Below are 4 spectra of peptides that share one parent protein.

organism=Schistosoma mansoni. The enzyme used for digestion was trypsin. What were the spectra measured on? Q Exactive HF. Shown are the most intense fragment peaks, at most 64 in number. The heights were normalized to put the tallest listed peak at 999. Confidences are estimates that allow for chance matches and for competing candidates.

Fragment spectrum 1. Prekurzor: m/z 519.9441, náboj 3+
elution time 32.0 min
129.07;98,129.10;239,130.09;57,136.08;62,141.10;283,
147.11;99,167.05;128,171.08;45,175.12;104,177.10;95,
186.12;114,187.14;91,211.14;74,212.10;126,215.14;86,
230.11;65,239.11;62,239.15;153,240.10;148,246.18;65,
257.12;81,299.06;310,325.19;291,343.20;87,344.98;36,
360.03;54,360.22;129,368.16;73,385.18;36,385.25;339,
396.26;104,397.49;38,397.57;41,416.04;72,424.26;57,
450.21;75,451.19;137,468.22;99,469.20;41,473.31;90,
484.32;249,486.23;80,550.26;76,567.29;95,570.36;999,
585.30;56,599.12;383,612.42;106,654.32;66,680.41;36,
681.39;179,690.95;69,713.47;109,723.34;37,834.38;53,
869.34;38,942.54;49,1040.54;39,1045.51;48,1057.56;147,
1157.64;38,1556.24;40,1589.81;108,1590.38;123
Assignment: QQQTVSSTQPLNVK, probability 99%
Fragment annotation: 129.10 is y1-18; 130.09 is y1-17; 147.11 is y1; 239.11 is b2-18; 240.10 is b2-17; 246.18 is y2; 257.12 is b2; 325.19 is int(PLN); 343.20 is y3-17; 360.22 is y3; 368.16 is b3-17; 385.18 is b3; 424.26 is int(PLNV); 468.22 is b4-18; 469.20 is b4-17; 473.31 is y4; 486.23 is b4; 567.29 is b5-18; 570.36 is y5; 585.30 is b5; 654.32 is b6-18; 681.39 is y6-17

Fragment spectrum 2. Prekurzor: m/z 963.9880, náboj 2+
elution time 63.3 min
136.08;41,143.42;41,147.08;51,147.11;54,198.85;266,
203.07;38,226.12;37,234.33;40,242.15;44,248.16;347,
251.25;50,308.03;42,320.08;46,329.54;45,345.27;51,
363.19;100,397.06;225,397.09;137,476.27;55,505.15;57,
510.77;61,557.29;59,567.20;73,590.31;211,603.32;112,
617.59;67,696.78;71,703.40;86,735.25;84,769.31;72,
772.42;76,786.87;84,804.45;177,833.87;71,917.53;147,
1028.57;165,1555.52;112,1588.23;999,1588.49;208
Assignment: (-17.03)-QDDKNNALQLTLNLDTK, probability 99%
Fragment annotation: 147.11 is y1; 248.16 is y2; 363.19 is y3; 476.27 is y4; 567.20 is b5-17; 590.31 is y5; 703.40 is y6; 769.31 is b7; 804.45 is y7; 917.53 is y8; 1028.57 is y9-17

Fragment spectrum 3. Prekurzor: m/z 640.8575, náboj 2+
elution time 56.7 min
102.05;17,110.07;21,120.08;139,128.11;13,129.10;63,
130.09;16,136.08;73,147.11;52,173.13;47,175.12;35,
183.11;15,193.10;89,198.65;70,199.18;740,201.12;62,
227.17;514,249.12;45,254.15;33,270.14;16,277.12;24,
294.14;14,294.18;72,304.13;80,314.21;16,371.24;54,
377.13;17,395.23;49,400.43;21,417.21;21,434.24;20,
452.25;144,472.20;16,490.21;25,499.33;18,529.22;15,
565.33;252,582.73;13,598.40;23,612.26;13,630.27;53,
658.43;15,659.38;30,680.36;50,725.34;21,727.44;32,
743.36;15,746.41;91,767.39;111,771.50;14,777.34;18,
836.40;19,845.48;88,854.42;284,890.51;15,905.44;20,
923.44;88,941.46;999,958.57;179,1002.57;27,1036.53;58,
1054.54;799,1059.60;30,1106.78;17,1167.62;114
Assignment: ILISSSDLGTFK, probability 99%
Fragment annotation: 120.08 is imm(F); 129.10 is y1-18; 130.09 is y1-17; 147.11 is y1; 173.13 is int(IS-28); 183.11 is int(IS-18); 199.18 is a2; 201.12 is int(IS); 227.17 is b2; 249.12 is int(TF); 294.18 is y2; 314.21 is int(LIS); 377.13 is int(SSSD); 395.23 is y3; 434.24 is y4-18; 452.25 is y4; 565.33 is y5; 680.36 is y6; 767.39 is y7; 854.42 is y8; 923.44 is y9-18; 941.46 is y9; 1036.53 is y10-18; 1054.54 is y10; 1167.62 is y11

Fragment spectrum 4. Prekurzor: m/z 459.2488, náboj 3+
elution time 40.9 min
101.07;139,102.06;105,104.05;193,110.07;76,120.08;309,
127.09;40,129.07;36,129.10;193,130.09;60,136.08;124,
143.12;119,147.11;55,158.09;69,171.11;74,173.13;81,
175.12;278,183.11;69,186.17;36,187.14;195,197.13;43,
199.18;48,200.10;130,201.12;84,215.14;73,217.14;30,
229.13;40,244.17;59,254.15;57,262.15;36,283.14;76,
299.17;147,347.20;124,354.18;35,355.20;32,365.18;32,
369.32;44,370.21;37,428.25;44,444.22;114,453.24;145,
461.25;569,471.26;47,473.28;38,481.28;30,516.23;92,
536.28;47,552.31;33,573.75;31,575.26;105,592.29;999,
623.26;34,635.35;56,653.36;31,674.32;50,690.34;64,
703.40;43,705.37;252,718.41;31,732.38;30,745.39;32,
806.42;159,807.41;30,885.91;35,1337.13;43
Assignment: VAQATVTIMNTAR, probability 99%
Fragment annotation: 101.07 is imm(Q); 104.05 is imm(M); 143.12 is a2; 158.09 is y1-17; 171.11 is b2; 173.13 is int(TV-28); 175.12 is y1; 183.11 is int(TV-18); 187.14 is int(TI-28); 197.13 is int(TI-18); 200.10 is int(AQ); 201.12 is int(TV); 215.14 is int(TI); 229.13 is y2-17; 299.17 is b3; 347.20 is y3; 370.21 is b4; 444.22 is y4-17; 453.24 is y8^2; 461.25 is y4; 471.26 is b5; 552.31 is b6-18; 575.26 is y5-17; 592.29 is y5; 653.36 is b7-18; 705.37 is y6; 806.42 is y7

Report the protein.
Dolichyl-diphosphooligosaccharide--protein glycosyltransferase subunit 2 (G4LWX4).

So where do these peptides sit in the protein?
ILISSSDLGTFK (343-354), QDDKNNALQLTLNLDTK (355-371), VAQATVTIMNTAR (414-426), QQQTVSSTQPLNVK (707-720).

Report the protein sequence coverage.
Of 721 residues, they cover 56 (8%).